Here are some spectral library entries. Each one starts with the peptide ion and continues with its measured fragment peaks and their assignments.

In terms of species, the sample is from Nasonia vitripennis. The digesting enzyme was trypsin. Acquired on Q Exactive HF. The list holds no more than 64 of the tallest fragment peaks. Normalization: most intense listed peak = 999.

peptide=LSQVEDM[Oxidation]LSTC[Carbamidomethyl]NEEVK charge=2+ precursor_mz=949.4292
216.10	127 SQ internal
302.46	614
311.17	396 b3-H2O
329.18	427 b3
400.26	118 a4
428.25	135 b4
504.27	116 y4
778.34	157 y6
879.38	589 y7
966.42	999 y8
1079.49	210 y9
1226.53	175 y10
1277.56	181
1341.57	233 y11
1470.61	528 y12
Probability: 99%

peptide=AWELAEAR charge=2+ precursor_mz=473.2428
70.07	148
72.08	343
74.06	23
84.04	68 immonium E-H2O
84.08	151
86.10	799 immonium L/I
99.06	442
101.07	24
102.05	88 immonium E
110.07	95
120.08	176
129.10	253
130.07	115
130.09	70
132.08	286
136.08	153
141.07	21
147.11	117
155.12	42
159.09	136 immonium W
159.11	42
170.06	86
173.13	170
175.12	218 y1
185.13	43 LA internal
185.16	49
187.07	21
187.09	632
187.10	31
187.14	54
193.10	39
197.13	64
201.09	25 AE internal
201.12	129
204.13	24
213.10	26
215.14	60 EL-CO internal
217.13	21
229.13	35 y2-NH3
230.13	624 a2
243.13	47 EL internal
244.17	24
246.16	395 y2
246.18	22
258.12	693 b2
260.20	55
270.11	22
316.13	52 WE internal
351.70	118
375.20	72 y3
387.17	112 b3
400.22	61
429.21	92 y4-NH3
446.23	295 y4
559.32	627 y5
565.33	25
604.37	20
646.37	117
670.35	134 y6-H2O
688.36	999 y6
702.38	21
703.41	22
745.44	60
832.47	42
Probability: 99%